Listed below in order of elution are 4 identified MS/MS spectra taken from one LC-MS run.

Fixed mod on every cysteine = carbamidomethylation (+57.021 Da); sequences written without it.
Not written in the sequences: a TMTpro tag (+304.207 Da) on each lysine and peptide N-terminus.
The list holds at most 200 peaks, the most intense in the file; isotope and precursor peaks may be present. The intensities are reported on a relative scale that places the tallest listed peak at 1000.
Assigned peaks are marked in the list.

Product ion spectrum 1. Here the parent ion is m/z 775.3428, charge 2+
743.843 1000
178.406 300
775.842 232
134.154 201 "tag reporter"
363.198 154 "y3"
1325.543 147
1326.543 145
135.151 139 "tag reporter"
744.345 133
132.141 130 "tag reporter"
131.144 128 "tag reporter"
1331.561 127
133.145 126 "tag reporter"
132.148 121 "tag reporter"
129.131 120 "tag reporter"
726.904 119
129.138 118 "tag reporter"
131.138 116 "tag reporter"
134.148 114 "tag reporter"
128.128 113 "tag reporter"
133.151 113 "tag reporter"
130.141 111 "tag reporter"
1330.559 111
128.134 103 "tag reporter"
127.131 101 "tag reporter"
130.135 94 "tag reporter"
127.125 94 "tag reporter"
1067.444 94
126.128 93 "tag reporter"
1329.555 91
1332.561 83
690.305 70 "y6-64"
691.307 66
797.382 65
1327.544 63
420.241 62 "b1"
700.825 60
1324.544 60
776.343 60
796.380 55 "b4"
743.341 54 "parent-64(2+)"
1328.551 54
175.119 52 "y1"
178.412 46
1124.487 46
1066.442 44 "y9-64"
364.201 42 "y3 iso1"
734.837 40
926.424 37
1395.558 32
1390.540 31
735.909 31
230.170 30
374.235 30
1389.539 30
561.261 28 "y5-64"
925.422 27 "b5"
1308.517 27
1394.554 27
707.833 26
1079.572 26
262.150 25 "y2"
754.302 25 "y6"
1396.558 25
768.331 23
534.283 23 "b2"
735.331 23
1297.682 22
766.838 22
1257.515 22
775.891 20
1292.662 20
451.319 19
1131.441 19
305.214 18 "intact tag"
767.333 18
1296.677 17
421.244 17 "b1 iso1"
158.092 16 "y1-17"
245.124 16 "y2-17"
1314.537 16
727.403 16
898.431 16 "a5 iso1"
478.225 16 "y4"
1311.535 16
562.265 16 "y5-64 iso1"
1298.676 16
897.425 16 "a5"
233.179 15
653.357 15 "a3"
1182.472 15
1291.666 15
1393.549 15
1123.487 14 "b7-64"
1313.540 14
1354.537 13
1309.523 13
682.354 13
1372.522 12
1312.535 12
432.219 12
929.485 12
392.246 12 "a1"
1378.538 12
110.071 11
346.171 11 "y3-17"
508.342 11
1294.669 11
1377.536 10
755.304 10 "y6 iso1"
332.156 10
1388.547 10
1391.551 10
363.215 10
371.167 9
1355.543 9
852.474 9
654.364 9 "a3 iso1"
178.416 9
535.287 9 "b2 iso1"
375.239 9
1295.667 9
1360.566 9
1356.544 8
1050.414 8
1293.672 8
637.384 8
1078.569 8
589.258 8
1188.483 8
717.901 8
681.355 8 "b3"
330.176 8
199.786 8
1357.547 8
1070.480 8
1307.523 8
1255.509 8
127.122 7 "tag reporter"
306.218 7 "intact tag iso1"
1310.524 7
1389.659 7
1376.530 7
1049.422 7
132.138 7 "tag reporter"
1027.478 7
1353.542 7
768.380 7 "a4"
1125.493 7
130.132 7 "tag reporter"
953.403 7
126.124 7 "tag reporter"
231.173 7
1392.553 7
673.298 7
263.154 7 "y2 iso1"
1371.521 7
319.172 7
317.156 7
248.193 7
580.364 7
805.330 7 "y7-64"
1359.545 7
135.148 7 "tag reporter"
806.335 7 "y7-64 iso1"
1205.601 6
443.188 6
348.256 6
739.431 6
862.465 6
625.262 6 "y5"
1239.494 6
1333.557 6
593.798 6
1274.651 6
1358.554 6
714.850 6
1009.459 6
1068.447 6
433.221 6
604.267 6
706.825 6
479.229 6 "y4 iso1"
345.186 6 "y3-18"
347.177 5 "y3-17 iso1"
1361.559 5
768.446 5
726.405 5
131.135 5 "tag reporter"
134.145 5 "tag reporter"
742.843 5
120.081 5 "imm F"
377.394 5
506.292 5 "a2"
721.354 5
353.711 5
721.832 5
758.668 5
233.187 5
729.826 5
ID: DNFDEM[Oxidation]DTSR
Confidence in the match: probable
Formula: C56[13C]7H97N15[15N]2O26S
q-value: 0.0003
Residues the ladder does not order: none

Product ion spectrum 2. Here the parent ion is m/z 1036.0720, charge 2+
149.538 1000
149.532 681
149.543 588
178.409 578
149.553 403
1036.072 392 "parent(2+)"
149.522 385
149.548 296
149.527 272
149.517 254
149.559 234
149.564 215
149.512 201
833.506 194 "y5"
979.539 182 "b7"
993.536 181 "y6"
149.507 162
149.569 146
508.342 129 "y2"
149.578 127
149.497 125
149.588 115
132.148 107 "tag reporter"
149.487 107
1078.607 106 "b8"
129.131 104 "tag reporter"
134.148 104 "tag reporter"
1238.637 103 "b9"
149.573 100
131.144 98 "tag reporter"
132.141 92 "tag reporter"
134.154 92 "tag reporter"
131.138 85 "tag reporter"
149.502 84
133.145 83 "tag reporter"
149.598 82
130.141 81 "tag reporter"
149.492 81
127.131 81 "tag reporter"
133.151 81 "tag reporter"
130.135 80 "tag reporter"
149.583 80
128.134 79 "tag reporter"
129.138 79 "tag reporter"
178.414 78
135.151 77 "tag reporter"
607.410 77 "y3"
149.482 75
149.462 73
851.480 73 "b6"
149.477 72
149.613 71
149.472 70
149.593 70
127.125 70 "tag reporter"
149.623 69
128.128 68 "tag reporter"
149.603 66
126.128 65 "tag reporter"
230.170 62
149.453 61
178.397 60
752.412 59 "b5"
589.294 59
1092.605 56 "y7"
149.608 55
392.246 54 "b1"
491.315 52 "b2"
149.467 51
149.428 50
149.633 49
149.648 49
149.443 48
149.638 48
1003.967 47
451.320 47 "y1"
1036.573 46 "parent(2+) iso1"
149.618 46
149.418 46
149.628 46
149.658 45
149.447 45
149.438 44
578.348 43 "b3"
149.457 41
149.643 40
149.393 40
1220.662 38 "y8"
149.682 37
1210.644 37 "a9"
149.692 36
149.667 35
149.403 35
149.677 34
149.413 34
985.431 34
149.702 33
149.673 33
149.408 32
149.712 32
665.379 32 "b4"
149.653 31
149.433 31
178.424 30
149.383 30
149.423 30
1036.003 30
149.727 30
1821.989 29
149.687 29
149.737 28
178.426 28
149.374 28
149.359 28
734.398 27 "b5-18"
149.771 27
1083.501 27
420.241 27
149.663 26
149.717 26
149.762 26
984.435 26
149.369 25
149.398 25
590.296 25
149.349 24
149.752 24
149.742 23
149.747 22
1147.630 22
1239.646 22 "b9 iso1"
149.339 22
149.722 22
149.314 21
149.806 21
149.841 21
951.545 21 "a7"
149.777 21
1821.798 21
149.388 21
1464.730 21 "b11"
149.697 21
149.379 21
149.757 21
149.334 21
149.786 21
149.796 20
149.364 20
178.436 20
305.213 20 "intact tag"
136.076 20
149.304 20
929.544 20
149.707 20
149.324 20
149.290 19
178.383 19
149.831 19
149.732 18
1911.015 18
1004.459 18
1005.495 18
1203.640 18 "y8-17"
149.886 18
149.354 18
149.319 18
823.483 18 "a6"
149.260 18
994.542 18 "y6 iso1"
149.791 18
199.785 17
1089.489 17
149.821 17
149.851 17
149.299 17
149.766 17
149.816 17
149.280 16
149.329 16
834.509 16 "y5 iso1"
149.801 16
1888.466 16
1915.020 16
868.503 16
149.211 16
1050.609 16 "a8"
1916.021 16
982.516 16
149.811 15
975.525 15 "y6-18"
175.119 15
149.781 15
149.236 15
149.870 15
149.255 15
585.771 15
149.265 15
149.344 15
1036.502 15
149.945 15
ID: SVSSSVQVCPEVGK
Confidence in the match: probable
Formula: C76[13C]14H153N19[15N]4O29S
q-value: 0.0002
Residues the ladder does not order: P10-E11

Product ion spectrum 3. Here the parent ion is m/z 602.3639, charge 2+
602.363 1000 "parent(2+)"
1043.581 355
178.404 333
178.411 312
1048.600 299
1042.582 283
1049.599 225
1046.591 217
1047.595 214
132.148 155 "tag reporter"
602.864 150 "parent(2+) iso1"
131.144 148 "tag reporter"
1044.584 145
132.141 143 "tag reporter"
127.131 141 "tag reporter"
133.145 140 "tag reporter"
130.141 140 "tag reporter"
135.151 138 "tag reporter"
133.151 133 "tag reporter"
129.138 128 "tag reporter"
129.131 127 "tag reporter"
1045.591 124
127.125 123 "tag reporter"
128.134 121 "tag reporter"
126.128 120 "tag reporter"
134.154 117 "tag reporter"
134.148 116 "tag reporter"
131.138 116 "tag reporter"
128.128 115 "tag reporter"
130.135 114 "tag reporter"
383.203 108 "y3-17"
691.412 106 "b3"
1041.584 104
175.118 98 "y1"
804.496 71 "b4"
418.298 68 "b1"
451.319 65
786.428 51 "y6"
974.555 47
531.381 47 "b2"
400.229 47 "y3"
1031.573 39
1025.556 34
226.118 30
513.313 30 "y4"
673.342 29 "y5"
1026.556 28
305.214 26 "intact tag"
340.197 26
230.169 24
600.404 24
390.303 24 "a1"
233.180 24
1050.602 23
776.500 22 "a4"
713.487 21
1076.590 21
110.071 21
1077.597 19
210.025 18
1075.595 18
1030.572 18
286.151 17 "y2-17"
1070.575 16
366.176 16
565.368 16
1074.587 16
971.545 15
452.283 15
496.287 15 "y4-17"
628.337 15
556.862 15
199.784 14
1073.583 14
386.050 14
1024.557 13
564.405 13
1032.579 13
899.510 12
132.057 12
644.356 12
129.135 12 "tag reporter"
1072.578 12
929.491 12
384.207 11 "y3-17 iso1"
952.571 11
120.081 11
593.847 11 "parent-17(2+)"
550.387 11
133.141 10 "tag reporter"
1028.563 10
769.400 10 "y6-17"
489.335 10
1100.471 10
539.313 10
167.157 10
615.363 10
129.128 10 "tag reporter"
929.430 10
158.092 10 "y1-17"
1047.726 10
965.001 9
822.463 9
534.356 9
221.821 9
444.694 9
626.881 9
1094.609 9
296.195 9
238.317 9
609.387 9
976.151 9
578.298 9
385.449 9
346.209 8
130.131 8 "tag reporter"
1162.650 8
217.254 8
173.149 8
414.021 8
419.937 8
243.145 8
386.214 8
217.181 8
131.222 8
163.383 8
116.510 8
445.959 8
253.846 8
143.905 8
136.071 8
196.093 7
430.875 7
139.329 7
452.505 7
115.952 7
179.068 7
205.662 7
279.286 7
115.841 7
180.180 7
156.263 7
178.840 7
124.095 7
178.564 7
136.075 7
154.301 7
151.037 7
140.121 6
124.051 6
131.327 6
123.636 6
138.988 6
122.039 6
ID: ILCLPQR
Confidence in the match: secure
Formula: C47[13C]7H95N13[15N]2O13S
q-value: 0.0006
Residues the ladder does not order: P5-Q6

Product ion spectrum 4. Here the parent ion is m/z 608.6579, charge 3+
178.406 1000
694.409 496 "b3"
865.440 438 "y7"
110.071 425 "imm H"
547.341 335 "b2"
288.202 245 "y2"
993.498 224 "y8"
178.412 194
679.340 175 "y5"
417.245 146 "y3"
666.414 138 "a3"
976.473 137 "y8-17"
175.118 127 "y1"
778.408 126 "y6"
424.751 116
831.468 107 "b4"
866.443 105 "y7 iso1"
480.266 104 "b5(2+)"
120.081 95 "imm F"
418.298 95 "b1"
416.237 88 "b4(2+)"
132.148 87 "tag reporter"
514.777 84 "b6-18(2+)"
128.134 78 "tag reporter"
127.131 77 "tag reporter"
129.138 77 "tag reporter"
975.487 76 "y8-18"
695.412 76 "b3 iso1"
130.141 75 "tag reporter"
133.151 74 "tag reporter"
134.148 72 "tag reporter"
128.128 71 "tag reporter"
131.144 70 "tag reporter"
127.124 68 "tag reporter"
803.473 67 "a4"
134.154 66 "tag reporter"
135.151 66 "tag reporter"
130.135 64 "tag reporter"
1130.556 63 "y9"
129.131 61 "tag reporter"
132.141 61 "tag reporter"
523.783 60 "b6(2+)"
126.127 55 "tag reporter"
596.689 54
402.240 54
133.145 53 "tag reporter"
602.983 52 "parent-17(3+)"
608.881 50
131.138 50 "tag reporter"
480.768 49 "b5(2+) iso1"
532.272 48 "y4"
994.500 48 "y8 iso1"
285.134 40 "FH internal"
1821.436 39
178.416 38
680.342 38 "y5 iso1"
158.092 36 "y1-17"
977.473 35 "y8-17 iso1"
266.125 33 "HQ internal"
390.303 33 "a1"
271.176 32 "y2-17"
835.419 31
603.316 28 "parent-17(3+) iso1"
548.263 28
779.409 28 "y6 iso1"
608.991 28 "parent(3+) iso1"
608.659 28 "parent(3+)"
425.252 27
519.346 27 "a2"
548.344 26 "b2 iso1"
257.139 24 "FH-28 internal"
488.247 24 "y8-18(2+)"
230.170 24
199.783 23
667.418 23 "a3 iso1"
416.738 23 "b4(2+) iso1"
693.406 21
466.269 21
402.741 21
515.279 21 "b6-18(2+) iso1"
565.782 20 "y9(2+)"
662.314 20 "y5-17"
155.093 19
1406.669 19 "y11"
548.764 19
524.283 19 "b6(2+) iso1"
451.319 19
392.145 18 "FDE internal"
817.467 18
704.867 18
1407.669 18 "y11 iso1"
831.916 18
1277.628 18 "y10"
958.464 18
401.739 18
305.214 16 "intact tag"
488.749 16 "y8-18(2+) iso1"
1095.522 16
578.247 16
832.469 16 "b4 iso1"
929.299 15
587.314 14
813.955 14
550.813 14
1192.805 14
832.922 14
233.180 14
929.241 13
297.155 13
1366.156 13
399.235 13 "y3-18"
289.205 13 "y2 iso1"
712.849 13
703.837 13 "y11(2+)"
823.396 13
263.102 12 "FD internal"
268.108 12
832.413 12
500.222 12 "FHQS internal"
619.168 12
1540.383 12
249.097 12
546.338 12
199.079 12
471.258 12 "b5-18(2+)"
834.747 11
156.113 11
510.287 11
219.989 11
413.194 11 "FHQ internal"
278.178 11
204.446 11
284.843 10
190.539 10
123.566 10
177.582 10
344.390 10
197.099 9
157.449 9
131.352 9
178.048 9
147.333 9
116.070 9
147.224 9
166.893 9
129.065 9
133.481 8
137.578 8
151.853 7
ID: LEFHQSVFDELR
Confidence in the match: secure
Formula: C77[13C]7H127N19[15N]2O24
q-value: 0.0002
Residues the ladder does not order: none

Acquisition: The sample comes from Homo sapiens. Cells lysed in 8 M urea/EPPS, reduced (TCEP), alkylated (iodoacetamide), methanol-chloroform precipitated, trypsin digested, TMT labelled and fractionated; analysed on Orbitrap Fusion Lumos. Proteolysis: trypsin. These are HCD spectra acquired on Orbitrap Fusion Lumos.